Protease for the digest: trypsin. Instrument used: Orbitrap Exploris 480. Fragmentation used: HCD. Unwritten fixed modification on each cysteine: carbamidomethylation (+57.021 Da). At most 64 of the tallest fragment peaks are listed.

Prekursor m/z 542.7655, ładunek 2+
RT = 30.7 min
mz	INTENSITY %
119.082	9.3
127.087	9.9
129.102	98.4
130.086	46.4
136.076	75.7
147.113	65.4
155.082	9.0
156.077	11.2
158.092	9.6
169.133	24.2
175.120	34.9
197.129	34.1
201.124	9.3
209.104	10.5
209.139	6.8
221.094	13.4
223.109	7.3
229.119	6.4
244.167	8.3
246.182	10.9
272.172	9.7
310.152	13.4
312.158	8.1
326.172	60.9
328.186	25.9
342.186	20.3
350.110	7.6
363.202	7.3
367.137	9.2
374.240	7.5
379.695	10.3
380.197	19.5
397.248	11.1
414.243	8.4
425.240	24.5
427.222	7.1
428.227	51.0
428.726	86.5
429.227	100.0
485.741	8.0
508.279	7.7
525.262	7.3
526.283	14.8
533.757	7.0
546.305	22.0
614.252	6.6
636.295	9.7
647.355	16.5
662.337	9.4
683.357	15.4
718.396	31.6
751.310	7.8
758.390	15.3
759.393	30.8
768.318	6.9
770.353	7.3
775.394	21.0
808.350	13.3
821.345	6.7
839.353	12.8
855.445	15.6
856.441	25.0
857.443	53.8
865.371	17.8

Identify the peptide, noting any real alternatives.
NDHACLGAVK
Confidence: almost certain, 99%

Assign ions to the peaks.
y1-H2O+ = 129.102, y1-NH3+ = 130.086, y1+ = 147.113, y5++ = 244.167, y2+ = 246.182, b3-NH3+ = 350.110, b3+ = 367.137, y4+ = 374.240, y8++ = 428.227, y9++ = 485.741, prec-H2O++ = 533.757, y6+ = 647.355, y7+ = 718.396, b7+ = 768.318, b8-H2O+ = 821.345, b8+ = 839.353, y8+ = 855.445